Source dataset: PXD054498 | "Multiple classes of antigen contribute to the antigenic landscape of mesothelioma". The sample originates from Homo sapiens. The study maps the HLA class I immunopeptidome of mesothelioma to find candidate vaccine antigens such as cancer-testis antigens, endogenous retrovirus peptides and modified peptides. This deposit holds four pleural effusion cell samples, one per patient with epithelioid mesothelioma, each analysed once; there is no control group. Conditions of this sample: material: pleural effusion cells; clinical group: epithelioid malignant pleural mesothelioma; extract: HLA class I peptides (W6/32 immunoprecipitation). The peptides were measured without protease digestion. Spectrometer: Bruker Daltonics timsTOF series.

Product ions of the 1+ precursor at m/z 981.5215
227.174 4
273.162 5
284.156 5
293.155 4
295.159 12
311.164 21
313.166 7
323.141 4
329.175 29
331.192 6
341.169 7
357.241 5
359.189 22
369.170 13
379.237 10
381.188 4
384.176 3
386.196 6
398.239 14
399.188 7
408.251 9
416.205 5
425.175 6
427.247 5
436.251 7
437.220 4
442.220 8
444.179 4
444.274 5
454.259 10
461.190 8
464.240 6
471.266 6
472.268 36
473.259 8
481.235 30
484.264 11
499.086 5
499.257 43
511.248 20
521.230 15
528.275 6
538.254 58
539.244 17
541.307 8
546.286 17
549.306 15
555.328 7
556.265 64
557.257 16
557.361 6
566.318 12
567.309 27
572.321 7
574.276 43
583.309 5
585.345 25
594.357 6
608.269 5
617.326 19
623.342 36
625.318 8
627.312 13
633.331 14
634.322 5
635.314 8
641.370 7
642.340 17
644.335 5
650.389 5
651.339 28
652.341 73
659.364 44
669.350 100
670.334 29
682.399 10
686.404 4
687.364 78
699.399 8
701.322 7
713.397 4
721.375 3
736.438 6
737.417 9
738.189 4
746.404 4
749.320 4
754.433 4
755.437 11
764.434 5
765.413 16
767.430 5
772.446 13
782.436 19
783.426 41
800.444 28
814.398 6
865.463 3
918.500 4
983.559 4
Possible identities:
1. NTISTGLLY (0.99)
Modified residues: none
Molecular formula: C44H72N10O15
Monoisotopic mass: 980.5179 Da
Precursor error: -3.7 ppm
Matched intensity: 43%
Protein match: Protein SCAF11 (SCAF11, Q99590)
Protein's organism: Homo sapiens
Measured neutral mass: 980.514 Da
Residues the ladder does not order: N1-I3, T5-G6
Peak assignments:
mz,ion
295.159,y2
329.175,b3
359.189,int. ISTG
399.188,b4-NH3
408.251,y3
416.205,b4
499.257,b5-H2O
546.286,a6
556.265,b6-H2O
557.257,b6-NH3
566.318,y5
574.276,b6
635.314,y6-H2O
659.364,a7
669.350,b7-H2O
670.334,b7-NH3
687.364,b7
772.446,a8
782.436,b8-H2O
783.426,b8-NH3
800.444,b8